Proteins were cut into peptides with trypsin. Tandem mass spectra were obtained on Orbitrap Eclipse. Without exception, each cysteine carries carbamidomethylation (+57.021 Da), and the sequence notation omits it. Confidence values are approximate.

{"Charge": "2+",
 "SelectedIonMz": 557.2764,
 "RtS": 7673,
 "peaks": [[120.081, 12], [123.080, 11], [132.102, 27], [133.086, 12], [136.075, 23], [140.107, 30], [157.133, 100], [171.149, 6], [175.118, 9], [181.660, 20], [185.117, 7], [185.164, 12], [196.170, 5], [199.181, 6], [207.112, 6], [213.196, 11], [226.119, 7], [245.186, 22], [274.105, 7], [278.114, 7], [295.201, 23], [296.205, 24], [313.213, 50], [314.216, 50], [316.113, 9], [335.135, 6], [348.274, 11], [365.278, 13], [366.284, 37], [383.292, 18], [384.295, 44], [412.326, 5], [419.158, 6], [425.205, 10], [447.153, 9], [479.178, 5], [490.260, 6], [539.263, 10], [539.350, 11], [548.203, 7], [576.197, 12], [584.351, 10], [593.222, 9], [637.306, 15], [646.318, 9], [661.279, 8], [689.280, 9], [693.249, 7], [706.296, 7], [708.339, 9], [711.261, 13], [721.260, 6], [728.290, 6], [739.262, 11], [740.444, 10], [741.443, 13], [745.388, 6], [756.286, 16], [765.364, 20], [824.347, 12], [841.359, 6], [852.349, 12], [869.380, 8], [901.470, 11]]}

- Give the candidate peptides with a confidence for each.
  * YNGEEYLIL, 99%

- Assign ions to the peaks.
  132.10 → y1
245.19 → y2
278.11 → b2
335.14 → b3
593.22 → b5
756.29 → b6
447.15 → b4-NH3
576.20 → b5-NH3
739.26 → b6-NH3
852.35 → b7-NH3
728.29 → a6
136.08 → immonium Y

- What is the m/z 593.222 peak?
  The peak at m/z 593.222 comes from b5, that is, the first 5 residues (YNGEE), charge 1+.

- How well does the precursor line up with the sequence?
  Referenced to the computed m/z of 557.2768, the error is -0.7 ppm.

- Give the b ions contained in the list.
  b2, b3, b5 and b6.